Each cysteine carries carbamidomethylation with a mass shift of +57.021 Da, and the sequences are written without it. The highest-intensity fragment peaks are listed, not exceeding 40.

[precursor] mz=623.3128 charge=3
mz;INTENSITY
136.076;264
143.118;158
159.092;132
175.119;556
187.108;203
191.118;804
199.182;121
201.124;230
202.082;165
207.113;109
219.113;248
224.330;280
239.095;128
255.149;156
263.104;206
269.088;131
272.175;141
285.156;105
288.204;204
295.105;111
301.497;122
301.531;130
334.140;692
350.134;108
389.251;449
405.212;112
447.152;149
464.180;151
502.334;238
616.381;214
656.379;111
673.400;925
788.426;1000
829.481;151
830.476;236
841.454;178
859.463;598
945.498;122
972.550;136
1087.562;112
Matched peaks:
- 175.119: y1
- 288.204: y2
- 389.251: y3
- 502.334: y4
- 616.381: y5
- 673.400: y6
- 788.426: y7
- 859.463: y8
- 972.550: y9
- 219.113: b2
- 334.140: b3
- 656.379: y6-17
- 841.454: y8-18
- 191.118: a2
- 202.082: int NS
- 263.104: int FD
- 285.156: int GNL
- 350.134: int SFD
- 464.180: int NSFD
Candidates, best first:
- AFDVNSFDLADGNLTIR (prob. 99%)
PTMs: none | Precursor error: +2.9 ppm | Explained intensity: 68% | Bond coverage: 11 of 16 | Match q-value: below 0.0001 | Precursor neutral mass: 1866.917 Da

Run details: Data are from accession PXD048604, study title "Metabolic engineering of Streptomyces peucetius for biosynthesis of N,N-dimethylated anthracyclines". Sample: Streptomyces peucetius subsp. caesius. Proteins were subjected to digestion with trypsin. Measured on Q Exactive HF (HCD).